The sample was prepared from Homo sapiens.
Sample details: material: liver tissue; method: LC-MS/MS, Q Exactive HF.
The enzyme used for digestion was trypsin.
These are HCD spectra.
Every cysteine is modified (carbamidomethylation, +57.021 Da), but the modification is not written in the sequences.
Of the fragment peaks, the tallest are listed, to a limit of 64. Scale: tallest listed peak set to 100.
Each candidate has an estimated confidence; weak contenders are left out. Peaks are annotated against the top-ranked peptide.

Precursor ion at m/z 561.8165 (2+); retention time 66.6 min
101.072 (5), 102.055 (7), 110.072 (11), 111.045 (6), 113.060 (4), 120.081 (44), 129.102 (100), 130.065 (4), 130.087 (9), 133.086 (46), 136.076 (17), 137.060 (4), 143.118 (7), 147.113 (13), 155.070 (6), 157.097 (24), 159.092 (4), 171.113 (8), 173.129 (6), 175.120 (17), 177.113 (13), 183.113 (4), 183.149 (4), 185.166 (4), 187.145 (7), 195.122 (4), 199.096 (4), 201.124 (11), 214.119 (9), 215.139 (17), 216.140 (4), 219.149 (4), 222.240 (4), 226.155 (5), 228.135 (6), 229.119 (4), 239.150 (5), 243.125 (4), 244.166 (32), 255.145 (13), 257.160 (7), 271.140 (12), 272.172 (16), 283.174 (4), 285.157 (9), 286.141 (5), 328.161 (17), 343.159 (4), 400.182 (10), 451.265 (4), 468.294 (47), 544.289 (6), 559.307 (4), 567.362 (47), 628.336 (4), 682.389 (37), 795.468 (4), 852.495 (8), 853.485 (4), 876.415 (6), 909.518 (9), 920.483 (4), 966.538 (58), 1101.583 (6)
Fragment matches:
a_1+ 129.102
GI-CO internal 143.118
b_1+ 157.097
GI internal 171.113
y_1+ 175.120
ID-CO internal 201.124
b_2+ 214.119
GGI internal 228.135
ID internal 229.119
y_2-NH3+ 255.145
b_3+ 271.140
y_2+ 272.172
GGGI internal 285.157
GID internal 286.141
b_4+ 328.161
GGID internal 343.159
y_4-NH3+ 451.265
y_4+ 468.294
y_5+ 567.362
y_6+ 682.389
y_7+ 795.468
y_8+ 852.495
y_9+ 909.518
y_10+ 966.538
Proposed peptides:
- [+43.0058]-IGGGIDVPVPR [99%]
PTMs: carbamylation on the N-terminus | Formula: C49H83N15O15 | Calculated monoisotopic mass: 1121.6193 Da | Residues whose order the peaks leave open: P8-V9